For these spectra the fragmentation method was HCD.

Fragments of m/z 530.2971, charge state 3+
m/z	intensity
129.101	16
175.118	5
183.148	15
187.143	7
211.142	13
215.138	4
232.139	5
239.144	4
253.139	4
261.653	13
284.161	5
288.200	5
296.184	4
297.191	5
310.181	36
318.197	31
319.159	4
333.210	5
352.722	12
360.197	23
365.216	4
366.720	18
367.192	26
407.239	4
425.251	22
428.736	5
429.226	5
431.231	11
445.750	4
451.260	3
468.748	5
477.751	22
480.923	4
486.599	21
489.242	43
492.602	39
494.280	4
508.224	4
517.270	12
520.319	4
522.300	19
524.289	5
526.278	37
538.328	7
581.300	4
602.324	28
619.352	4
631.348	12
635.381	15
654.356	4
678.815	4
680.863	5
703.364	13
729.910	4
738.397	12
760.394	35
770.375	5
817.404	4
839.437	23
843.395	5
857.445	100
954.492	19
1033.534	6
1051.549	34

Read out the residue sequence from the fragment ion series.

The precursor ion (m/z 530.2971, charge 3+) has a neutral mass of 1587.869 Da.

From the C-terminus, the y series, with water plus one proton (19.018) as its origin:
y1 175.118: +156.100 = R
y2 232.139: +57.021 = G
y3 360.197: +128.058 = Q
y4 489.242: +129.045 = E
y5 602.324: +113.082 = L/I
y6 703.364: +101.040 = T
y7 760.394: +57.030 = G
y8 857.445: +97.051 = P
y9 954.492: +97.047 = P
y10 1051.549: +97.057 = P
Whole peptide (MH+) minus the last y ion: 537.33 = a gap (residues unknown)

b series from the N-terminal end, starting value H+ (1.007):
b2 211.142: +210.135 = a gap that fits L/I + P (order open)
b? 538.328: +327.186 = a gap (residues unknown)
b? 635.381: +97.053 = P

Combined: <210.135><327.186>PPPGTLEQGR. These steps give only the mass of each gap. L stands for leucine or isoleucine, which have the same mass.

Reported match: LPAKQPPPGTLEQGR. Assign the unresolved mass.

210.135 = LP (calculated 210.137)
327.186 = AKQ (calculated 327.191)
Peptide mass: 1587.873 Da (calculated).

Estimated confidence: 99%
Annotated peaks: y1 +R = 175.118; y2 +G = 232.139; y3 +Q = 360.197; y4 +E = 489.242; y5 +L = 602.324; y6 +T = 703.364; y7 +G = 760.394; y8 +P = 857.445; y8(2+) = 429.226; y9 +P = 954.492; y9(2+) = 477.751; y10 +P = 1051.549; y10(2+) = 526.278; y12(2+) +KQ = 654.356; y14(2+) +PA = 738.397; y14(3+) = 492.602; b2 +LP = 211.142; b5 +AKQ = 538.328; b6 +P = 635.381; b6(2+) = 318.197; b7(2+) +P = 366.720; b10(2+) +PGT = 494.280; y8-H2O = 839.437; y9-H2O(2+) = 468.748; y10-H2O = 1033.534; y10-H2O(2+) = 517.270; y11-H2O(2+) = 581.300; y13-H2O(2+) = 680.863; b5-H2O = 520.319; a2 = 183.148; prec-H2O(3+) = 524.289; internal TL-CO = 187.143; internal TL = 215.138; internal PAK = 297.191; internal PAKQ = 425.251; internal PAKQP = 522.300; internal PAKQPP = 619.352